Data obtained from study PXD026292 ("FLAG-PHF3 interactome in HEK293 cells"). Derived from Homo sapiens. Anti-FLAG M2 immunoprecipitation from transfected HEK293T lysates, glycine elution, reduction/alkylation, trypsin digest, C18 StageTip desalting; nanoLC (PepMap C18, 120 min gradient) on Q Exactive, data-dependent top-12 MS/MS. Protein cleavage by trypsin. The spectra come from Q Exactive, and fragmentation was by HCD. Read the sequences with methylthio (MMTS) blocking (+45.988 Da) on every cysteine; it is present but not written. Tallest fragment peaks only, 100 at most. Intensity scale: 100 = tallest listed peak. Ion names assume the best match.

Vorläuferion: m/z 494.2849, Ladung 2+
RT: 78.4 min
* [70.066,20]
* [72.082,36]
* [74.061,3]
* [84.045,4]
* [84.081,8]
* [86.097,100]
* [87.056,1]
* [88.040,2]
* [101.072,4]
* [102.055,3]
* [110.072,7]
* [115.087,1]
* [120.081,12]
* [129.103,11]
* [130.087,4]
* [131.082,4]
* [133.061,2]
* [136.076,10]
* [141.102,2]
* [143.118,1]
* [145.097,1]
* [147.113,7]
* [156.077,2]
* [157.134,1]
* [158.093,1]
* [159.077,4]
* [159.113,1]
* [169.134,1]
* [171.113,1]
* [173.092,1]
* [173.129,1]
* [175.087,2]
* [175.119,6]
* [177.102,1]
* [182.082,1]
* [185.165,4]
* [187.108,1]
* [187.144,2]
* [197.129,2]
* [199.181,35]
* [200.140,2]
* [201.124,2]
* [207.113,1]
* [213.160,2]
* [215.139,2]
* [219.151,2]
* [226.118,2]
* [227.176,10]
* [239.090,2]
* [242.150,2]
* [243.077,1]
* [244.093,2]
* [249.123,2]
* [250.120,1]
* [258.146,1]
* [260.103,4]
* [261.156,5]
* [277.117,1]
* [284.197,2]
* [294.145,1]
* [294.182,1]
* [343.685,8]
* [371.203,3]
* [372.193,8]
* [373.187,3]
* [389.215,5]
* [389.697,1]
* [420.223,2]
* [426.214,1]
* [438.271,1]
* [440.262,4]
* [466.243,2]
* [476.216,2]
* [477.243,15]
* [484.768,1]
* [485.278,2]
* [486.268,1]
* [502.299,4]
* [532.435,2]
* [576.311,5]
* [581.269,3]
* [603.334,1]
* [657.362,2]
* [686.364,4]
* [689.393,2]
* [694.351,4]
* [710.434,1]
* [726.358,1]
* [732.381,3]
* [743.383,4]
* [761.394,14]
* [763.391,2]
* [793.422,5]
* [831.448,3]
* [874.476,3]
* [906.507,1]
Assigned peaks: 84.045 imm. Q-17, 84.081 imm. K-17, 86.097 imm. L/I, 87.056 imm. N, 101.072 imm. Q, 129.103 y1-18, 130.087 y1-17, 143.118 internal LG-28, 147.113 y1, 171.113 internal LG, 199.181 a2, 227.176 b2, 242.150 internal IQ, 260.103 internal GW(+15.99), 261.156 y2, 284.197 b3, 371.203 y3-18, 373.187 internal LGW(+15.99), 389.215 y3, 485.278 precursor-18^2, 486.268 b4, 502.299 y4, 761.394 y6, 874.476 y7
Leading candidate: LLGW(+15.99)IQNK, probability 0.75